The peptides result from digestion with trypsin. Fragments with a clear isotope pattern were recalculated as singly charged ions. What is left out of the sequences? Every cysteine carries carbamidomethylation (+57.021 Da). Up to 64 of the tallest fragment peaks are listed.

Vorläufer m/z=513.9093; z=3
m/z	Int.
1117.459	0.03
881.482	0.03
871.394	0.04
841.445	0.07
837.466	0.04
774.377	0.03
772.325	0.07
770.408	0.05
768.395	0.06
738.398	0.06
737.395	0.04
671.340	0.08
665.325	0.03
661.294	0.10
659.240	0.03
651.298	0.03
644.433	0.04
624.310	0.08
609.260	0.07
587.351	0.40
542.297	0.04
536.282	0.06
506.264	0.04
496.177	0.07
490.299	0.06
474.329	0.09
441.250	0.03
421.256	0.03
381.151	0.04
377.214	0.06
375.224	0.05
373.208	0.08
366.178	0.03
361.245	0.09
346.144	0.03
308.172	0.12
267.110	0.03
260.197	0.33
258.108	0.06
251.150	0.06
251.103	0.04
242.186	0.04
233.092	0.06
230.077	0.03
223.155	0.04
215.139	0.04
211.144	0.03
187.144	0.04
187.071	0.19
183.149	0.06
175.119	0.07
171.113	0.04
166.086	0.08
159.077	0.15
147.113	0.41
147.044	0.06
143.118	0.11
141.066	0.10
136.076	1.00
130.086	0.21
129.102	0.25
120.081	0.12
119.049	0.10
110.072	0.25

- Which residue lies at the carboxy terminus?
  Lysine (K).

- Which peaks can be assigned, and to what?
  110.072: imm. H, 129.102: y1-H2O, 130.086: y1-NH3, 136.076: imm. Y, 147.113: y1, 223.155: int HL-CO, 230.077: int DN, 242.186: y2-H2O, 251.103: a2, 251.150: int HL, 260.197: y2, 267.110: int EH, 346.144: int VMD, 375.224: y3, 381.151: int NEH, 496.177: int DNEH, 506.264: y4, 659.240: b5, 768.395: y6, 772.325: b6, 881.482: y7

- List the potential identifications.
  * YDNEHLYVMDIK, 99%

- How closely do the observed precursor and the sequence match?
  The error is -0.9 ppm, given a calculated m/z of 513.9098.

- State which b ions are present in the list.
  b5 and b6.

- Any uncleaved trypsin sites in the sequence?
  Zero.